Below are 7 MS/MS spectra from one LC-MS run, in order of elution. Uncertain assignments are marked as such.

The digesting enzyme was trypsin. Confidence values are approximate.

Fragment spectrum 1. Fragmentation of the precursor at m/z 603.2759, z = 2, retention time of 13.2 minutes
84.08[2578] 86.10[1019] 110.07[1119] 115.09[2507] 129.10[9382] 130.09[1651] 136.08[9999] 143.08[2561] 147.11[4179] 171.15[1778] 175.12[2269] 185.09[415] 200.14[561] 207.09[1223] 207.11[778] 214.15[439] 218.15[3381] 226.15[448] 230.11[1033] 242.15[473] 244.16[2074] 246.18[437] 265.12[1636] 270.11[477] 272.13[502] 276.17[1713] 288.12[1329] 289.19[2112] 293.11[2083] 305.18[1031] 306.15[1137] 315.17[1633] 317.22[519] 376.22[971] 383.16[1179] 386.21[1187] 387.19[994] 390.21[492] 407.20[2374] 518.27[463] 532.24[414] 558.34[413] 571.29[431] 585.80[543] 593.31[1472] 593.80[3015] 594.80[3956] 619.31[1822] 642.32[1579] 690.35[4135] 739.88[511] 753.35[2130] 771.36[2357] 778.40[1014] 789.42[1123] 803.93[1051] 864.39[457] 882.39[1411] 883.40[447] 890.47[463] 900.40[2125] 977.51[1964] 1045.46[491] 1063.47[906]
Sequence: AAYEEAEH[Oxidation]AAK
Probability correct: 70%
Measured neutral mass: 1204.537 Da
Peak assignments:
84.08[2578][imm. K-NH3] 86.10[1019][?] 110.07[1119][imm. H] 115.09[2507][a2+] 129.10[9382][y1-H2O+] 130.09[1651][y1-NH3+] 136.08[9999][imm. Y] 143.08[2561][b2+] 147.11[4179][y1+] 171.15[1778][?] 175.12[2269][?] 185.09[415][?] 200.14[561][y2-H2O+] 207.09[1223][?] 207.11[778][?] 214.15[439][?] 218.15[3381][y2+] 226.15[448][?] 230.11[1033][?] 242.15[473][?] 244.16[2074][?] 246.18[437][?] 265.12[1636][?] 270.11[477][?] 272.13[502][?] 276.17[1713][?] 288.12[1329][?] 289.19[2112][y3+] 293.11[2083][?] 305.18[1031][?] 306.15[1137][b3+] 315.17[1633][?] 317.22[519][?] 376.22[971][?] 383.16[1179][?] 386.21[1187][?] 387.19[994][?] 390.21[492][?] 407.20[2374][?] 518.27[463][?] 532.24[414][y9++] 558.34[413][?] 571.29[431][y5+] 585.80[543][?] 593.31[1472][?] 593.80[3015][?] 594.80[3956][?] 619.31[1822][?] 642.32[1579][y6+] 690.35[4135][?] 739.88[511][?] 753.35[2130][y7-H2O+] 771.36[2357][y7+] 778.40[1014][?] 789.42[1123][?] 803.93[1051][?] 864.39[457][?] 882.39[1411][y8-H2O+] 883.40[447][?] 890.47[463][?] 900.40[2125][y8+] 977.51[1964][?] 1045.46[491][y9-H2O+] 1063.47[906][y9+]

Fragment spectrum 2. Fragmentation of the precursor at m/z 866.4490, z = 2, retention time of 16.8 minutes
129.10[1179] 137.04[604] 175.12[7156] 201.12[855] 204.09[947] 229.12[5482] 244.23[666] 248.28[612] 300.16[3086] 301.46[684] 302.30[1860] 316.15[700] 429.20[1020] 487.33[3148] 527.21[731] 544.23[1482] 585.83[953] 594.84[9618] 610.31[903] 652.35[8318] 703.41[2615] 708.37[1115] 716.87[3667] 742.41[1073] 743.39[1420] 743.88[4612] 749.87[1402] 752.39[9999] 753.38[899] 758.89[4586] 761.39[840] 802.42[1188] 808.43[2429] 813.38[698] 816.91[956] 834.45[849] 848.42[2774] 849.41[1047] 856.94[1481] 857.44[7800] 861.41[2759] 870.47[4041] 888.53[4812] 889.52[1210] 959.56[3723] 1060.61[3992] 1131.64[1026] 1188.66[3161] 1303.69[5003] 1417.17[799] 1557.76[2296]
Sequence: VEAEN[Deamidated]GATAGKTDLAKR
Probability correct: 99%
PTMs: deamidation on N5 | Measured neutral mass: 1730.883 Da
Peak assignments:
129.10[1179][?] 137.04[604][?] 175.12[7156][y1+] 201.12[855][a2+] 204.09[947][?] 229.12[5482][b2+] 244.23[666][?] 248.28[612][?] 300.16[3086][b3+] 301.46[684][?] 302.30[1860][?] 316.15[700][?] 429.20[1020][b4+] 487.33[3148][y4+] 527.21[731][?] 544.23[1482][b5+] 585.83[953][y12-H2O++] 594.84[9618][y12++] 610.31[903][?] 652.35[8318][y13++] 703.41[2615][y6+] 708.37[1115][y14-NH3++] 716.87[3667][y14++] 742.41[1073][?] 743.39[1420][y15-H2O++] 743.88[4612][y15-NH3++] 749.87[1402][?] 752.39[9999][y15++] 753.38[899][?] 758.89[4586][?] 761.39[840][?] 802.42[1188][?] 808.43[2429][?] 813.38[698][?] 816.91[956][y16++] 834.45[849][?] 848.42[2774][?] 849.41[1047][?] 856.94[1481][?] 857.44[7800][parent-H2O++] 861.41[2759][?] 870.47[4041][?] 888.53[4812][y8+] 889.52[1210][?] 959.56[3723][y9+] 1060.61[3992][y10+] 1131.64[1026][y11+] 1188.66[3161][y12+] 1303.69[5003][y13+] 1417.17[799][?] 1557.76[2296][b16+]

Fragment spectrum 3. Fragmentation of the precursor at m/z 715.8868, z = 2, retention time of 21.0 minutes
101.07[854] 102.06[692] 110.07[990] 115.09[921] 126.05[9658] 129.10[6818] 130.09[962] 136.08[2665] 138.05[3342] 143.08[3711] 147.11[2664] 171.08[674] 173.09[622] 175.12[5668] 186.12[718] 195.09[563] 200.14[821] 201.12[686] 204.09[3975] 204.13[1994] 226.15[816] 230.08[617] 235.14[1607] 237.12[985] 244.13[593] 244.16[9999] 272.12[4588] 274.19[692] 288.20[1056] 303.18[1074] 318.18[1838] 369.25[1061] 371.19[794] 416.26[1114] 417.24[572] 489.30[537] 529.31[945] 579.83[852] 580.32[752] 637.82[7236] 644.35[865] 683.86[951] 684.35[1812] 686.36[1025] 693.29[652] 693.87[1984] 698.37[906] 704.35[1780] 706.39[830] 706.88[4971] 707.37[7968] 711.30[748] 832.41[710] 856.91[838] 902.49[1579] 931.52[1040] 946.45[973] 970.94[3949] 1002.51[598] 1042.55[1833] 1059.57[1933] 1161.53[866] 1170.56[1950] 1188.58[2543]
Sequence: AAEVQDGKITVNGK selected as M+1
Probability correct: 99%
PTMs: none | Measured neutral mass: 1429.759 Da (M+1 peak)
Peak assignments:
101.07[854][imm. Q] 102.06[692][imm. E] 110.07[990][?] 115.09[921][a2+] 126.05[9658][?] 129.10[6818][y1-H2O+] 130.09[962][y1-NH3+] 136.08[2665][?] 138.05[3342][?] 143.08[3711][b2+] 147.11[2664][y1+] 171.08[674][?] 173.09[622][?] 175.12[5668][?] 186.12[718][y2-H2O+] 195.09[563][?] 200.14[821][?] 201.12[686][?] 204.09[3975][?] 204.13[1994][y2+] 226.15[816][?] 230.08[617][?] 235.14[1607][?] 237.12[985][?] 244.13[593][?] 244.16[9999][?] 272.12[4588][b3+] 274.19[692][?] 288.20[1056][?] 303.18[1074][?] 318.18[1838][y3+] 369.25[1061][?] 371.19[794][b4+] 416.26[1114][?] 417.24[572][y4+] 489.30[537][?] 529.31[945][?] 579.83[852][y11++] 580.32[752][?] 637.82[7236][?] 644.35[865][y12++] 683.86[951][?] 684.35[1812][?] 686.36[1025][?] 693.29[652][?] 693.87[1984][?] 698.37[906][?] 704.35[1780][?] 706.39[830][?] 706.88[4971][parent-NH3++] 707.37[7968][?] 711.30[748][?] 832.41[710][?] 856.91[838][?] 902.49[1579][?] 931.52[1040][y9+] 946.45[973][?] 970.94[3949][?] 1002.51[598][?] 1042.55[1833][y10-NH3+] 1059.57[1933][y10+] 1161.53[866][?] 1170.56[1950][?] 1188.58[2543][?]

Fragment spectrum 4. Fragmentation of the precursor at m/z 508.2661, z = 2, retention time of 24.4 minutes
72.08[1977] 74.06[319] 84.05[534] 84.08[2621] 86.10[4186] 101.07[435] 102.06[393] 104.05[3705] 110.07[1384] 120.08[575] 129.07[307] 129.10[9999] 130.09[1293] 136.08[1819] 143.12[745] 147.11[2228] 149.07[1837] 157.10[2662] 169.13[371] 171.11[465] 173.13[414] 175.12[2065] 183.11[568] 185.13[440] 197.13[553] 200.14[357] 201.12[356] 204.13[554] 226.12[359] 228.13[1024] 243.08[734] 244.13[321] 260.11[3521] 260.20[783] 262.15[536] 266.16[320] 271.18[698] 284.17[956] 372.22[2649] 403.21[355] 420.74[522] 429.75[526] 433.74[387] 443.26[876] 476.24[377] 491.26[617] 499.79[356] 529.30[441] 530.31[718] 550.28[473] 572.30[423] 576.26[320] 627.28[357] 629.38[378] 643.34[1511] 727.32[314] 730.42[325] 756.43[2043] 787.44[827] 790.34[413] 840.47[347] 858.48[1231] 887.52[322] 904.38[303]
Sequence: no confident match
Measured neutral mass: 1014.518 Da

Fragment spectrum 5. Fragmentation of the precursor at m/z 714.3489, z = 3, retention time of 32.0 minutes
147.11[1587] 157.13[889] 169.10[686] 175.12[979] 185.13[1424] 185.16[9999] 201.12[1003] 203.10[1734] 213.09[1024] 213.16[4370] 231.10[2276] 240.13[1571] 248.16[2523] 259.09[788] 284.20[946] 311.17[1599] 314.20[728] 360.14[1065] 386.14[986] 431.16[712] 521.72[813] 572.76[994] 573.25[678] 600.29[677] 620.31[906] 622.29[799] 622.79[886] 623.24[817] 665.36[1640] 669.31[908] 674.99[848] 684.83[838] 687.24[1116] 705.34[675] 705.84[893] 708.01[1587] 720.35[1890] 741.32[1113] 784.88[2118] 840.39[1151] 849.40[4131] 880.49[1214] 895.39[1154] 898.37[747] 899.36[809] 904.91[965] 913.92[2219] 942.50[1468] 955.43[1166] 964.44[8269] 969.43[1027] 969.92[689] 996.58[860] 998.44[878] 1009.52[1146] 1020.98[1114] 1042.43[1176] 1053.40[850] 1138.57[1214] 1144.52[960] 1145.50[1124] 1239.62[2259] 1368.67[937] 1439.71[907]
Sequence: VLTEEEAETEESKGNFVTK selected as M+1
Probability correct: 99%
PTMs: none | Measured neutral mass: 2140.025 Da (M+1 peak)
Peak assignments:
147.11[1587][y1+] 157.13[889][?] 169.10[686][?] 175.12[979][?] 185.13[1424][?] 185.16[9999][a2+] 201.12[1003][internal-VT] 203.10[1734][internal-TE-CO] 213.09[1024][internal-TE-H2O] 213.16[4370][b2+] 231.10[2276][internal-TE] 240.13[1571][?] 248.16[2523][y2+] 259.09[788][internal-EE] 284.20[946][?] 311.17[1599][?] 314.20[728][b3+] 360.14[1065][internal-TEE] 386.14[986][?] 431.16[712][?] 521.72[813][?] 572.76[994][?] 573.25[678][?] 600.29[677][?] 620.31[906][y11++] 622.29[799][?] 622.79[886][?] 623.24[817][?] 665.36[1640][y6+] 669.31[908][?] 674.99[848][?] 684.83[838][y12++] 687.24[1116][?] 705.34[675][?] 705.84[893][?] 708.01[1587][parent-H2O+++] 720.35[1890][y13++] 741.32[1113][?] 784.88[2118][y14++] 840.39[1151][y15-H2O++] 849.40[4131][y15++] 880.49[1214][y8+] 895.39[1154][?] 898.37[747][?] 899.36[809][?] 904.91[965][y16-H2O++] 913.92[2219][y16++] 942.50[1468][?] 955.43[1166][y17-H2O++] 964.44[8269][y17++] 969.43[1027][?] 969.92[689][?] 996.58[860][?] 998.44[878][?] 1009.52[1146][y9+] 1020.98[1114][y18++] 1042.43[1176][?] 1053.40[850][?] 1138.57[1214][y10+] 1144.52[960][?] 1145.50[1124][?] 1239.62[2259][y11+] 1368.67[937][y12+] 1439.71[907][y13+]

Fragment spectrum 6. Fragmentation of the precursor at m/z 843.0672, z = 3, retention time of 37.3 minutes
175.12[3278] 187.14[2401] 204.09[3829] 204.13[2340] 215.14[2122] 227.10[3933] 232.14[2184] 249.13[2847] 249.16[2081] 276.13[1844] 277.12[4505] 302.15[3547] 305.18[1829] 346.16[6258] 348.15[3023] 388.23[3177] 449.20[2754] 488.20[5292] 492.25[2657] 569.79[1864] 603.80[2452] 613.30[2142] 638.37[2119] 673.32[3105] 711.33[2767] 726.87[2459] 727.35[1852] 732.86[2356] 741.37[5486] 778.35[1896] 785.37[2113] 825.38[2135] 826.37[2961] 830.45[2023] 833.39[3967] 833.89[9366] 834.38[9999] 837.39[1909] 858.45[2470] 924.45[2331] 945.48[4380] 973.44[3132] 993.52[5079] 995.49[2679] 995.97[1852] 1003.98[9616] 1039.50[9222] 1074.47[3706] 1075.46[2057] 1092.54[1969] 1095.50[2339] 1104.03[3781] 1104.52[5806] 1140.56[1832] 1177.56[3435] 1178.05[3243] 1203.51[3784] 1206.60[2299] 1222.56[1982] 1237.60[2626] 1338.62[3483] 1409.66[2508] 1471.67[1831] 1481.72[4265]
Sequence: ATFEAPLRHNSVETFDEYNTGK selected as M+1
Probability correct: 99%
PTMs: none | Measured neutral mass: 2526.180 Da (M+1 peak)
Peak assignments:
175.12[3278][?] 187.14[2401][?] 204.09[3829][?] 204.13[2340][y2+] 215.14[2122][?] 227.10[3933][?] 232.14[2184][?] 249.13[2847][?] 249.16[2081][?] 276.13[1844][?] 277.12[4505][?] 302.15[3547][b3-H2O+] 305.18[1829][y3+] 346.16[6258][?] 348.15[3023][internal-FEA] 388.23[3177][?] 449.20[2754][b4+] 488.20[5292][?] 492.25[2657][?] 569.79[1864][?] 603.80[2452][b11-H2O++] 613.30[2142][?] 638.37[2119][?] 673.32[3105][?] 711.33[2767][y6+] 726.87[2459][b13++] 727.35[1852][?] 732.86[2356][?] 741.37[5486][?] 778.35[1896][?] 785.37[2113][y20+++] 825.38[2135][?] 826.37[2961][y7+] 830.45[2023][?] 833.39[3967][?] 833.89[9366][?] 834.38[9999][?] 837.39[1909][?] 858.45[2470][?] 924.45[2331][?] 945.48[4380][?] 973.44[3132][y8+] 993.52[5079][?] 995.49[2679][?] 995.97[1852][?] 1003.98[9616][y17++] 1039.50[9222][y18++] 1074.47[3706][y9+] 1075.46[2057][?] 1092.54[1969][?] 1095.50[2339][y19-NH3++] 1104.03[3781][y19++] 1104.52[5806][?] 1140.56[1832][?] 1177.56[3435][y20++] 1178.05[3243][?] 1203.51[3784][y10+] 1206.60[2299][b11-H2O+] 1222.56[1982][?] 1237.60[2626][?] 1338.62[3483][?] 1409.66[2508][?] 1471.67[1831][?] 1481.72[4265][?]

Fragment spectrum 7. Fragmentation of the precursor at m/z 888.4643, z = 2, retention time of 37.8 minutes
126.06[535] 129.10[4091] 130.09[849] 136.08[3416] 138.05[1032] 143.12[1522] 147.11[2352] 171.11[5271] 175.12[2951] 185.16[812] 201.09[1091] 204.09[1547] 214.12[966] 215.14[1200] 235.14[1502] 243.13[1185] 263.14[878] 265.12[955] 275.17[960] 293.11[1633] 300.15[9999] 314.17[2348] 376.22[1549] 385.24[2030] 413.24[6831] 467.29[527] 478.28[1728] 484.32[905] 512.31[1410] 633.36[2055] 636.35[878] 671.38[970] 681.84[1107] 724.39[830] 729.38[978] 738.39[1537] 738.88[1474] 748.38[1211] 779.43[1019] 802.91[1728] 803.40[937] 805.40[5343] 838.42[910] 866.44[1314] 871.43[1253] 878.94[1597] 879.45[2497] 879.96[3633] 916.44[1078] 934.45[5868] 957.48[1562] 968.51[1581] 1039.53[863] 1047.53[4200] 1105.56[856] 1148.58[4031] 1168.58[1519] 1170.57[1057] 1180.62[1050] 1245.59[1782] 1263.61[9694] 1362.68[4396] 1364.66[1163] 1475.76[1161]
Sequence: VAELVDTLEGDEKTGAK selected as M+1
Probability correct: 99%
PTMs: none | Measured neutral mass: 1774.914 Da (M+1 peak)
Peak assignments:
126.06[535][?] 129.10[4091][y1-H2O+] 130.09[849][y1-NH3+] 136.08[3416][?] 138.05[1032][?] 143.12[1522][a2+] 147.11[2352][y1+] 171.11[5271][b2+] 175.12[2951][?] 185.16[812][?] 201.09[1091][internal-AE] 204.09[1547][?] 214.12[966][?] 215.14[1200][internal-TL] 235.14[1502][?] 243.13[1185][internal-EL] 263.14[878][?] 265.12[955][?] 275.17[960][y3+] 293.11[1633][?] 300.15[9999][b3+] 314.17[2348][internal-AEL] 376.22[1549][y4+] 385.24[2030][a4+] 413.24[6831][b4+] 467.29[527][?] 478.28[1728][?] 484.32[905][a5+] 512.31[1410][b5+] 633.36[2055][y6+] 636.35[878][?] 671.38[970][?] 681.84[1107][y13++] 724.39[830][?] 729.38[978][y14-H2O++] 738.39[1537][y14++] 738.88[1474][?] 748.38[1211][y7+] 779.43[1019][?] 802.91[1728][y15++] 803.40[937][?] 805.40[5343][y8+] 838.42[910][y16++] 866.44[1314][?] 871.43[1253][?] 878.94[1597][parent-H2O++] 879.45[2497][parent-NH3++] 879.96[3633][parent-NH3++ isotope] 916.44[1078][y9-H2O+] 934.45[5868][y9+] 957.48[1562][?] 968.51[1581][?] 1039.53[863][?] 1047.53[4200][y10+] 1105.56[856][?] 1148.58[4031][y11+] 1168.58[1519][?] 1170.57[1057][?] 1180.62[1050][?] 1245.59[1782][y12-H2O+] 1263.61[9694][y12+] 1362.68[4396][y13+] 1364.66[1163][?] 1475.76[1161][y14+]